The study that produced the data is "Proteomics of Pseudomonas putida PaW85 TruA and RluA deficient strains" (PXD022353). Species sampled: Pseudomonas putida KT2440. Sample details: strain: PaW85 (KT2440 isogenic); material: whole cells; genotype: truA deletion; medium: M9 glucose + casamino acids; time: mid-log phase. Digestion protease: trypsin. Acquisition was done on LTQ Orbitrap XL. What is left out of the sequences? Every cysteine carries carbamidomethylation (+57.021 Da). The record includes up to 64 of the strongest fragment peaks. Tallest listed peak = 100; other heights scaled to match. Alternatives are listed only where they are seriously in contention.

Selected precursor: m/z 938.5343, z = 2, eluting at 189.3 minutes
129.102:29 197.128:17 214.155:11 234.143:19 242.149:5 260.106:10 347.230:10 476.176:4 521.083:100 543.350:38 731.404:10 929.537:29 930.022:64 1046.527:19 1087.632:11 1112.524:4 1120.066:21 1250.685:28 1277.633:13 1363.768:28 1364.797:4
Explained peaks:
y1-H2O 129.102
internal PV 197.128
a2 214.155
y2 234.143
b2 242.149
y3 347.230
y5 543.350
y7 731.404
p-H2O++ 929.537
p-NH3++ 930.022
y10 1087.632
y11 1250.685
y12 1363.768
Ranked matches:
1. QLGTILYDKLGMPVLSK (99%)
Modified residues: none; Explained intensity: 63%; Bonds covered: 8 of 16; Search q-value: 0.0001; Protein: DNA polymerase I (polA, Q88RK6); Location: 571-587; Neutral mass: 1875.054 Da; Stretches of unproven order: Q1-L2, G3-I5, D8-L10, G11-M12, P13-V14, S16-K17